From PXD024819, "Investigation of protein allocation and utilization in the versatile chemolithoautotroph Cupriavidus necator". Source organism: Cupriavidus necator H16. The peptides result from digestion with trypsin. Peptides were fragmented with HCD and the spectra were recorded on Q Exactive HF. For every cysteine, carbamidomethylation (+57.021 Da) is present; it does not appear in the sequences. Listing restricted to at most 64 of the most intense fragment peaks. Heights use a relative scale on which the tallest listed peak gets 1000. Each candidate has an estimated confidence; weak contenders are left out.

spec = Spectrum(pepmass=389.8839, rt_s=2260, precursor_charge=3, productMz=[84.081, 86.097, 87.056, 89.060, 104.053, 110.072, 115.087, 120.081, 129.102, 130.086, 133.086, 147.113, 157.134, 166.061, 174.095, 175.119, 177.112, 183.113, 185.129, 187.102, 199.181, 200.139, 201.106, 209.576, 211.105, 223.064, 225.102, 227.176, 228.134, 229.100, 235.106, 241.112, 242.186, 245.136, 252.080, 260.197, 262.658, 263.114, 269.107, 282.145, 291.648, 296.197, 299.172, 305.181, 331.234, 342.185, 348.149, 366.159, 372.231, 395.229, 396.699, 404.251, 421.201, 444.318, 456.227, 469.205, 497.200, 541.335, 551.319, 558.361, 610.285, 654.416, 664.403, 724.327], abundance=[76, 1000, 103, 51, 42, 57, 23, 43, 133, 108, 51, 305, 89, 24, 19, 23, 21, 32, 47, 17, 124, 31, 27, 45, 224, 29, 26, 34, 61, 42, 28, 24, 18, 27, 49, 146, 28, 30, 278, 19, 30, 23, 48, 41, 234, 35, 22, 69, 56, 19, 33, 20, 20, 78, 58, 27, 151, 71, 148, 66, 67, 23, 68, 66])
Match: MHPMLNIAIK [99%]
Theoretical neutral mass: 1166.6304 Da
Share of listed intensity explained: 72%
Source protein: Inositol-1-monophosphatase (suhB, Q0KCB6)
Protein positions: 1-10
Protein's organism: Cupriavidus necator
Residues the ladder does not order: M1-H2
Annotation:
imm. K-NH3	84.081
imm. L/I	86.097
imm. N	87.056
imm. M	104.053
imm. H	110.072
y1-H2O	129.102
y1-NH3	130.086
y1	147.113
int(IA-CO)	157.134
int(IA)	185.129
int(LN-CO)	200.139
int(PM-CO)	201.106
int(LN)	228.134
int(PM)	229.100
a2	241.112
y2-H2O	242.186
y2	260.197
b2	269.107
int(NIA)	299.172
y3	331.234
int(PML)	342.185
b3-H2O	348.149
b3	366.159
y4	444.318
int(PMLN)	456.227
a4	469.205
b4	497.200
y5-NH3	541.335
y5	558.361
b5	610.285
y6-NH3	654.416
b6	724.327